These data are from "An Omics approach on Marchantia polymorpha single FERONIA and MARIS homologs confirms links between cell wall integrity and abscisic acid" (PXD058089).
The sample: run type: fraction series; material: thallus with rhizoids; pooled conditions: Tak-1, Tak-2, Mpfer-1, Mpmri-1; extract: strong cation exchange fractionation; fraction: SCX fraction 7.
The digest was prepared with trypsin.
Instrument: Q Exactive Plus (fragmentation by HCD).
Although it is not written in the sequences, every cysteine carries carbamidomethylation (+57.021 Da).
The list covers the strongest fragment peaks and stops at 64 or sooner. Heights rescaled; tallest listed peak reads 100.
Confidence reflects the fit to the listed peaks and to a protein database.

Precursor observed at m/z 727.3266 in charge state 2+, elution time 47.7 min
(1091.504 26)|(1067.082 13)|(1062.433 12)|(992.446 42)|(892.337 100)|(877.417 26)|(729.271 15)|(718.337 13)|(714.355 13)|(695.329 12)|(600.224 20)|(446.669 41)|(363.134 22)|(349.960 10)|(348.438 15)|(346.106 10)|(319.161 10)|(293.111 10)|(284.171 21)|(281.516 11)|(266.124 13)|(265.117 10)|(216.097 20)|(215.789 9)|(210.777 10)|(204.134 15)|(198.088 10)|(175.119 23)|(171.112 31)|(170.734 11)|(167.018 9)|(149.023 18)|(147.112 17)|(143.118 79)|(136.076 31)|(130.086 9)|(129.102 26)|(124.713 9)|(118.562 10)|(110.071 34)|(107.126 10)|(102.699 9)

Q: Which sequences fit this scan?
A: TNM[+15.9949]VDYAMDIHK
Match confidence: almost certain, 99%
Could also be: n/a

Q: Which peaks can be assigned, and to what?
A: 110.071 -> H immonium, 129.102 -> y1-H2O, 130.086 -> y1-NH3, 136.076 -> Y immonium, 147.112 -> y1, 198.088 -> b2-H2O, 216.097 -> b2, 284.171 -> y2, 346.106 -> b3-NH3, 363.134 -> b3, 695.329 -> parent-CH4SO 2+, 714.355 -> y6, 877.417 -> y7, 992.446 -> y8, 1091.504 -> y9

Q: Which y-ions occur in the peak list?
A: y1, y2, y6, y7, y8 and y9.

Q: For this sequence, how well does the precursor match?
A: The calculated m/z equals 727.3261; accordingly, the error equals +0.6 ppm.

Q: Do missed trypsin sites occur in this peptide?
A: The peptide contains none.